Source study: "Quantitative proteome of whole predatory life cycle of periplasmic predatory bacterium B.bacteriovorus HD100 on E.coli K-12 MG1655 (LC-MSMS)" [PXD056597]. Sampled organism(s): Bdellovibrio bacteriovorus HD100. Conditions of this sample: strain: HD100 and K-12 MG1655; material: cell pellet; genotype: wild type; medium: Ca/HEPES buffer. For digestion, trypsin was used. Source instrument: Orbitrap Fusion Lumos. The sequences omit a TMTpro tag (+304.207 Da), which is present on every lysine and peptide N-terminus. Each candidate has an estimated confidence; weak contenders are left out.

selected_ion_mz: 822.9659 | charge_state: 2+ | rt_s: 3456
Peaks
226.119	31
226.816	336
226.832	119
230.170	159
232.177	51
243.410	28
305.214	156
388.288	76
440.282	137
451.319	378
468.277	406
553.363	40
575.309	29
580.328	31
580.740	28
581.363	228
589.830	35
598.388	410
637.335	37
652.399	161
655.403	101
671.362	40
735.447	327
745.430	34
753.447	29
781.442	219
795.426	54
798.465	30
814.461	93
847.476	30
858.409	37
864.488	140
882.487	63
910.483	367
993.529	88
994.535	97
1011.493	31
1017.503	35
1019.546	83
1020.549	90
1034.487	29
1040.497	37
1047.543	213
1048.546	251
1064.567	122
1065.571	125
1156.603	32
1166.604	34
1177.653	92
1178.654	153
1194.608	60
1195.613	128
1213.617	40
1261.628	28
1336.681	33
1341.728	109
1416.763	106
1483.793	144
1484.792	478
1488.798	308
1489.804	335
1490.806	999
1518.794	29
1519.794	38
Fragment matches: y2+ at 598.388, b1+ at 468.277, y1+ at 451.319, b5+ at 910.483, y3+ at 735.447, b6+ iso1 at 1048.546, b2+ at 581.363, b4+ at 781.442, b6+ at 1047.543, b3+ at 652.399, tag ion at 305.214, y4+ at 864.488, a1+ at 440.282, y6+ iso1 at 1065.571, y6+ at 1064.567, y5+ iso1 at 994.535, y7+ at 1177.653, a6+ iso1 at 1020.549, y5+ at 993.529, a6+ at 1019.546, a5+ at 882.487, b7+ at 1194.608, a2+ at 553.363, y7-H2O++ at 580.328, a4+ at 753.447
What it could be:
1) YLAEEHFK, 0.99
Mass error: +0.2 ppm | Explained intensity: 49% | Protein's organism: Bdellovibrio bacteriovorus | Order not fixed by the main ion series: none